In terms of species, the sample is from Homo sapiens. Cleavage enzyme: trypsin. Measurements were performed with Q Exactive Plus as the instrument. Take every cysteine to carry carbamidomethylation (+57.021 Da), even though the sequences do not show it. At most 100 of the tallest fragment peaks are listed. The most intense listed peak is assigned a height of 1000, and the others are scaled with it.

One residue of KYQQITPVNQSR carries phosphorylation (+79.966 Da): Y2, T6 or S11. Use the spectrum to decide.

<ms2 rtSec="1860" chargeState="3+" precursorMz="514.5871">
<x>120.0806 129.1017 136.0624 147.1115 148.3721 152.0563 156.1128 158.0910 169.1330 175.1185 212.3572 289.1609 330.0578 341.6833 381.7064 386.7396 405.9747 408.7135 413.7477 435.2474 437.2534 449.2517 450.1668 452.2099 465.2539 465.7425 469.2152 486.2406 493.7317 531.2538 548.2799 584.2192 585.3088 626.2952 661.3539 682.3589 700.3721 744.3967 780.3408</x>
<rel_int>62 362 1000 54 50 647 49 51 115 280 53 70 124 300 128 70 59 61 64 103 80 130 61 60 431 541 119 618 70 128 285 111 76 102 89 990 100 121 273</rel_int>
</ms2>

Checked against b6++ at 381.7064, y4+ at 584.2192 and y6+ at 780.3408: S11 fits, no fit for T6. Take b6++ at 381.7064, b4+ at 548.2799 and y6+ at 780.3408: this evidence fits S11 and not Y2. S11 bears the modification, and the peptide is KYQQITPVNQS[+79.9663]R.

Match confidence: 99%
What each peak is: 158.0910 = y1-NH3+; 175.1185 = y1+; 341.6833 = y6-H3PO4++; 381.7064 = b6++; 486.2406 = y4-H3PO4+; 531.2538 = b4-NH3+; 548.2799 = b4+; 584.2192 = y4+; 585.3088 = y5-H3PO4+; 661.3539 = b5+; 682.3589 = y6-H3PO4+; 744.3967 = b6-H2O+; 780.3408 = y6+